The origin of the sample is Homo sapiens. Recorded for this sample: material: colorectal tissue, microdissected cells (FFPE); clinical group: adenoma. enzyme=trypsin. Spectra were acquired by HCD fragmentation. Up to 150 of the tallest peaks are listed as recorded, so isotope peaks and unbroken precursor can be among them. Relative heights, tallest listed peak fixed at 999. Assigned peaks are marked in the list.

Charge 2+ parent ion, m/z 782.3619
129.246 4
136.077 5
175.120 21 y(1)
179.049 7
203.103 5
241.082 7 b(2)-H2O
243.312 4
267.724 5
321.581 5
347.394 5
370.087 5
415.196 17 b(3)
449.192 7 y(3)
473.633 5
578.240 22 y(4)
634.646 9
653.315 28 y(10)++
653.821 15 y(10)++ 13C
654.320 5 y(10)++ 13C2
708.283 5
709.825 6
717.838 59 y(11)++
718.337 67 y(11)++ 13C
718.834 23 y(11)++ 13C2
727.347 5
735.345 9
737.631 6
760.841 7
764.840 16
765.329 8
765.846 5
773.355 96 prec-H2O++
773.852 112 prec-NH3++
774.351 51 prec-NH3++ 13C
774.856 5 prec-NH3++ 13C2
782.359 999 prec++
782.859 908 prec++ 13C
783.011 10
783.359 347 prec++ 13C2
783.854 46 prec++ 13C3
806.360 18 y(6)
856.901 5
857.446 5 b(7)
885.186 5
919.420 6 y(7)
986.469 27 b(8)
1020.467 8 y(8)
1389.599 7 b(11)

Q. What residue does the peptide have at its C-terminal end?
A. It is arginine (R).

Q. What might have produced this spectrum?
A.
1) EERETLVEEC(cam)NR 99%

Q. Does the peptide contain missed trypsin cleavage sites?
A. 1 left uncut: after R3.

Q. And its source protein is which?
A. Hepatocyte nuclear factor 1-alpha (HNF1A, P20823), residues 227 to 238.

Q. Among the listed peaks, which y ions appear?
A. y1, y3, y4, y6, y7, y8, y10 and y11.